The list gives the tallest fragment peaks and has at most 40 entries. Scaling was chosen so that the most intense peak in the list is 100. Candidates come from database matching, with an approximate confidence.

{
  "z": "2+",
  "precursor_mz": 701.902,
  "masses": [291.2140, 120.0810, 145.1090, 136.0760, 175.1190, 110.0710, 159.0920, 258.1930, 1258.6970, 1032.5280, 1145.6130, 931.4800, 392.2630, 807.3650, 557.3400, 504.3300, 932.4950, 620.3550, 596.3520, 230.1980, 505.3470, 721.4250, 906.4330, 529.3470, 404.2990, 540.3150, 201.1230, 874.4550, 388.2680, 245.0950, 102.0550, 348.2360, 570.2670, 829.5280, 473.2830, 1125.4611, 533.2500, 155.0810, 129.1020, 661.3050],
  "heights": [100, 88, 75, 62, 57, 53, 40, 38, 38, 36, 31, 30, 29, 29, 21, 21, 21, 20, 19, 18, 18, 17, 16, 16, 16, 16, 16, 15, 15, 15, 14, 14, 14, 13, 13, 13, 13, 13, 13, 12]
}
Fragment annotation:
175.1190: y1 +R
557.3400: y5
874.4550: y7 +WM
931.4800: y8 +G
1032.5280: y9 +T
1145.6130: y10 +L
258.1930: b1 +(+144.10)-L
529.3470: b4 +LTG
540.3150: y5-NH3
230.1980: a1
159.0920: imm W
145.1090: whole tag
Shortlist: {"(+144.10)-LLTGWMPTAIR": "very high"}
Modifications: an iTRAQ 4-plex tag on the N-terminus; Protein: Nuclear pore complex protein Nup160 (Nup160, Q9Z0W3); Protein's organism: Mus musculus; Stretches of unproven order: W5-M6, P7-I10

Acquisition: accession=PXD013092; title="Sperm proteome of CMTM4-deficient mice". Sample origin: Mus musculus. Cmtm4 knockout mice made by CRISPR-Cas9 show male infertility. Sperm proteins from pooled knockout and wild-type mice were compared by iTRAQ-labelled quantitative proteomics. Conditions of this sample: material: sperm; itraq mix: Cmtm4 knockout and wild type. Peptides were produced with trypsin as the protease. Instrument | Q Exactive.